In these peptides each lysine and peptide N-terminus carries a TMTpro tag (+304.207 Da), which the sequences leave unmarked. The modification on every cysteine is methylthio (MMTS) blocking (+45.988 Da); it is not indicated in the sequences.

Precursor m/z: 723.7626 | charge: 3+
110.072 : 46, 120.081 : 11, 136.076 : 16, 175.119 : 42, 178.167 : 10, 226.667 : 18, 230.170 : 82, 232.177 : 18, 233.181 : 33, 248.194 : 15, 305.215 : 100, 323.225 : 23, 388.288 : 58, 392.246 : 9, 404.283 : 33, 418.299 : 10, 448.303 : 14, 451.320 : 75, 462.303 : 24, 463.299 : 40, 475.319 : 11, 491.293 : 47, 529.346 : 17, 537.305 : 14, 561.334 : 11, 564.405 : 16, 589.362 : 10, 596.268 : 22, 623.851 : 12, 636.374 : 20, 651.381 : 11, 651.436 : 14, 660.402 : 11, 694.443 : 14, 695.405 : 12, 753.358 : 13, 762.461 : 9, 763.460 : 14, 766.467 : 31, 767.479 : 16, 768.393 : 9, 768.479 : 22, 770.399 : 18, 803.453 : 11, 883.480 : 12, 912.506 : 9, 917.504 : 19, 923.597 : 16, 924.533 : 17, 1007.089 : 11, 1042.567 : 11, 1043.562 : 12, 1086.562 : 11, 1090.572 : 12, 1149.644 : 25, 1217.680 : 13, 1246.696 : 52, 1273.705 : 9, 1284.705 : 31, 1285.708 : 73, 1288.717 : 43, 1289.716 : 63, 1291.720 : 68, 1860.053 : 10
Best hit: WKPPQGTDSIK - almost certain
Elemental formula: C81[13C]21H164N18[15N]6O26 | Precursor mass error: -5.3 ppm | Source protein: Poly(U)-binding-splicing factor PUF60 (PUF60, Q9UHX1) | Residues: 33-43
Peaks accounted for:
110.072 : 46 "n/a", 120.081 : 11 "n/a", 136.076 : 16 "n/a", 175.119 : 42 "n/a", 178.167 : 10 "n/a", 226.667 : 18 "n/a", 230.170 : 82 "n/a", 232.177 : 18 "n/a", 233.181 : 33 "n/a", 248.194 : 15 "n/a", 305.215 : 100 "intact tag", 323.225 : 23 "n/a", 388.288 : 58 "n/a", 392.246 : 9 "n/a", 404.283 : 33 "n/a", 418.299 : 10 "n/a", 448.303 : 14 "n/a", 451.320 : 75 "y1", 462.303 : 24 "b2++", 463.299 : 40 "a1", 475.319 : 11 "n/a", 491.293 : 47 "b1", 529.346 : 17 "n/a", 537.305 : 14 "n/a", 561.334 : 11 "n/a", 564.405 : 16 "y2", 589.362 : 10 "n/a", 596.268 : 22 "int. PPQGTD", 623.851 : 12 "y9++", 636.374 : 20 "n/a", 651.381 : 11 "n/a", 651.436 : 14 "y3", 660.402 : 11 "n/a", 694.443 : 14 "n/a", 695.405 : 12 "n/a", 753.358 : 13 "n/a", 762.461 : 9 "n/a", 763.460 : 14 "n/a", 766.467 : 31 "y4", 767.479 : 16 "n/a", 768.393 : 9 "n/a", 768.479 : 22 "n/a", 770.399 : 18 "n/a", 803.453 : 11 "b9++", 883.480 : 12 "n/a", 912.506 : 9 "n/a", 917.504 : 19 "n/a", 923.597 : 16 "b2", 924.533 : 17 "y6", 1007.089 : 11 "n/a", 1042.567 : 11 "n/a", 1043.562 : 12 "n/a", 1086.562 : 11 "n/a", 1090.572 : 12 "n/a", 1149.644 : 25 "y8", 1217.680 : 13 "n/a", 1246.696 : 52 "y9", 1273.705 : 9 "n/a", 1284.705 : 31 "n/a", 1285.708 : 73 "n/a", 1288.717 : 43 "n/a", 1289.716 : 63 "n/a", 1291.720 : 68 "n/a", 1860.053 : 10 "n/a"

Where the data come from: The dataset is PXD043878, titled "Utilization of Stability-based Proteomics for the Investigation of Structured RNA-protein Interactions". The material is from Homo sapiens. Recorded for this sample: strain: LNCaP; material: nuclear lysate. Enzyme used for proteolysis: trypsin. How were the spectra acquired? On Orbitrap Exploris 480, using HCD.